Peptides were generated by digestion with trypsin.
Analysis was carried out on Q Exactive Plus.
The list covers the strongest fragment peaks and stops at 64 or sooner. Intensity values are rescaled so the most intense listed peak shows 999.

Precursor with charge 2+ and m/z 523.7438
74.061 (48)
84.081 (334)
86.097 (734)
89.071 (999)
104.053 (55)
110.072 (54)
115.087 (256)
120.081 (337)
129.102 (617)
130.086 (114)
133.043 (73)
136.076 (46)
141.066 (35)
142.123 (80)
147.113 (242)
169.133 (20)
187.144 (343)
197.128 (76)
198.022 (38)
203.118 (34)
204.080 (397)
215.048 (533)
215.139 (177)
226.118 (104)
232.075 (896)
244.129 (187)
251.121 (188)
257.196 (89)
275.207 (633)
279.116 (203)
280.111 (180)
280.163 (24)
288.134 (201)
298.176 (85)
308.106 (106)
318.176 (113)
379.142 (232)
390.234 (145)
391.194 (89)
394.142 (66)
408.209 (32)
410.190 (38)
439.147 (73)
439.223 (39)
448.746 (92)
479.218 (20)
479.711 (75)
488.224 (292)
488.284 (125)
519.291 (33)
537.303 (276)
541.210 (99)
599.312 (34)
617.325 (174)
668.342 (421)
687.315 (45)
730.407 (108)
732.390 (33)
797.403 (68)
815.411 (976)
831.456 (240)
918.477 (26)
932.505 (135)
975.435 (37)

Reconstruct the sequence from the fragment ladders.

From precursor m/z 523.7438 and charge 2+, the neutral mass comes to 1045.473 Da.

Start at 19.018 (water plus a proton) and follow the y series from the C-terminus:
y1 147.113: +128.095 = K
y2 275.207: +128.094 = K
y3 390.234: +115.027 = D
y4 537.303: +147.069 = F
y5 668.342: +131.039 = M
y6 815.411: +147.069 = F
y7 975.435: +160.024 = C(+57.02)
Last y -> MH+ (whole peptide): 71.05 = A

We read the b series from the N-terminus, starting from a proton (1.007):
b2 232.075: +231.068 = a gap consistent with A + C(+57.02)
b3 379.142: +147.067 = F

The peptide assignment is AC(cam)FMFDKK, for which the calculated mass is 1045.473 Da.

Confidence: confident, 99%
Fragment matches: {"84.08": "imm. K-NH3", "104.05": "imm. M", "120.08": "imm. F", "129.10": "y(1)-H2O", "130.09": "y(1)-NH3", "133.04": "imm. C(cam)", "147.11": "y(1)", "204.08": "a(2)", "232.08": "b(2)", "244.13": "int DK", "251.12": "int FM-CO", "257.20": "y(2)-H2O", "275.21": "y(2)", "279.12": "int FM", "280.11": "int C(cam)F-CO", "308.11": "int C(cam)F", "379.14": "b(3)", "390.23": "y(3)", "391.19": "int FDK", "394.14": "int MFD", "408.21": "y(6)^2", "439.15": "int C(cam)FM", "479.22": "y(7)-H2O^2", "479.71": "y(7)-NH3^2", "488.22": "y(7)^2", "519.29": "y(4)-H2O", "537.30": "y(4)", "541.21": "int FMFD", "668.34": "y(5)", "797.40": "y(6)-H2O", "815.41": "y(6)", "975.44": "y(7)"}
Apparently also in the isolation window: ITTIEGIGNK, charge 2, m/z 523.30; its peaks: b(2) 215.14, y(3) 318.18, y(5) 488.28, y(6) 617.33, y(7) 730.41, y(8) 831.46, y(9) 932.51